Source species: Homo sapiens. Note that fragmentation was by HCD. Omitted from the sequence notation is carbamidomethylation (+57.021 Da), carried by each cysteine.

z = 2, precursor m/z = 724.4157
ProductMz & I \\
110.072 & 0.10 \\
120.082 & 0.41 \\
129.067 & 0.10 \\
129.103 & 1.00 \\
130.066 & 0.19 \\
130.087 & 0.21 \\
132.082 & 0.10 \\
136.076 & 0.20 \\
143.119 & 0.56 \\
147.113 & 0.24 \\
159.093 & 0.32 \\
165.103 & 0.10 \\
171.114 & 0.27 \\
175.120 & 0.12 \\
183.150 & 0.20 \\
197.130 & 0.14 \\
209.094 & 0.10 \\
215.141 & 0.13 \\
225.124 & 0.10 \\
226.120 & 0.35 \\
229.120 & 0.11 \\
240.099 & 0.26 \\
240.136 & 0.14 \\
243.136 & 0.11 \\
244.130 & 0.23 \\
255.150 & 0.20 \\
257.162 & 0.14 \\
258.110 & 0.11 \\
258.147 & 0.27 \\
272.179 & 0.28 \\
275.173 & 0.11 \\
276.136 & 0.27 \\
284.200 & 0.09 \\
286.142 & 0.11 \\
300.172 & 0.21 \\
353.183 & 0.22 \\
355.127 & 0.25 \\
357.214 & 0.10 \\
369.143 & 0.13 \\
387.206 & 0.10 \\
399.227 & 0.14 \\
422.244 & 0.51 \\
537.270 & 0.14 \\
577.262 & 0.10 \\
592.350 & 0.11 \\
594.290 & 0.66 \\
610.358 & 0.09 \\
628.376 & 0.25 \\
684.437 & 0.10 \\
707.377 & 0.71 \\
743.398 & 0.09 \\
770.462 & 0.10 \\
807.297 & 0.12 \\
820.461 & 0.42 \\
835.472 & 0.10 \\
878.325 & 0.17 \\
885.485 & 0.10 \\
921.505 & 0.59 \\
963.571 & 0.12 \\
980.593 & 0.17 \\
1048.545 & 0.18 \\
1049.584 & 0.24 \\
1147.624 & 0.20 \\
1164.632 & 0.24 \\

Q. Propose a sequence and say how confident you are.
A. GIIDKTIIGDFQK - secure

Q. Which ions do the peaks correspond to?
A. 120.082 = immonium F, 129.103 = y1-H2O, 130.087 = y1-NH3, 143.119 = a2, 147.113 = y1, 171.114 = b2, 197.130 = internal TI-H2O, 215.141 = internal TI, 229.120 = internal ID, 244.130 = internal DK, 257.162 = y2-H2O, 258.147 = y2-NH3, 275.173 = y2, 276.136 = internal FQ, 284.200 = b3, 286.142 = internal IGD, 357.214 = internal IDK, 399.227 = b4, 422.244 = y3, 537.270 = y4, 577.262 = y5-NH3, 594.290 = y5, 610.358 = b6-H2O, 628.376 = b6, 707.377 = y6, 820.461 = y7, 921.505 = y8, 1164.632 = y10